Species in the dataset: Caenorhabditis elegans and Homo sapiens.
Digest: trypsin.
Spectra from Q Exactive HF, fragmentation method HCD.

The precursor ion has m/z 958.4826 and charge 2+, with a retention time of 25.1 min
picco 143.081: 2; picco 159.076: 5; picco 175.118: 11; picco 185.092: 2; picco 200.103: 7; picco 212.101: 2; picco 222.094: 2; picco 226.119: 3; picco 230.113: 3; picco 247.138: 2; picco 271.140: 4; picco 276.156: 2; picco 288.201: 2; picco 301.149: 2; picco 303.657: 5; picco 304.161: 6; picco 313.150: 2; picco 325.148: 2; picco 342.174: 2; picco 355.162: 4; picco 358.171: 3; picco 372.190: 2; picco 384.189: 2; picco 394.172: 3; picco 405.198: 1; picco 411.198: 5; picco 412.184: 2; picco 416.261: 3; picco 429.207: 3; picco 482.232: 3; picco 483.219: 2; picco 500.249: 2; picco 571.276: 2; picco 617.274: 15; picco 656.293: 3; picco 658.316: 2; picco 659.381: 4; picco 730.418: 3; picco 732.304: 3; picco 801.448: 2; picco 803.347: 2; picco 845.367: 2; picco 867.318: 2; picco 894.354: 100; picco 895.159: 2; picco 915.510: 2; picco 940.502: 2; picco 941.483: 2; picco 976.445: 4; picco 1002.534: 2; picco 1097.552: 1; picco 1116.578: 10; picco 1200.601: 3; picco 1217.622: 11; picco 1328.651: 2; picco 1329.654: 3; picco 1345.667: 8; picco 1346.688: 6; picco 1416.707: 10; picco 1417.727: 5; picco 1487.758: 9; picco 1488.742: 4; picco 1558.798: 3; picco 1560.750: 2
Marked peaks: 175.118 y1 | 1217.622 y11 | 1416.707 y13 | 1116.578 y10 | 1487.758 y14 | 1345.667 y12 | 200.103 internal AAG | 411.198 b5-H2O | 159.076 b2 | 271.140 internal AAQ | 659.381 y5 | 429.207 b5 | 230.113 b3 | 1329.654 y12-NH3 iso1 | 1558.798 y15 | 358.171 b4 | 482.232 b6-H2O | 730.418 y6 | 416.261 y3 | 1200.601 y11-NH3 | 1002.534 y9 | 500.249 b6 | 412.184 b5-NH3 | 212.101 b3-H2O | 1328.651 y12-NH3 | 342.174 internal AAQA | 915.510 y8 | 288.201 y2 | 483.219 b6-NH3 | 301.149 internal AQT | 571.276 b7 | 372.190 internal GK[Carboxymethyl]Q | 801.448 y7
Best candidate: SAAQAAAQTNSNAAGK[Carboxymethyl]QLR
Estimated probability: 0.75
Alternative assignments: anything else (0.25)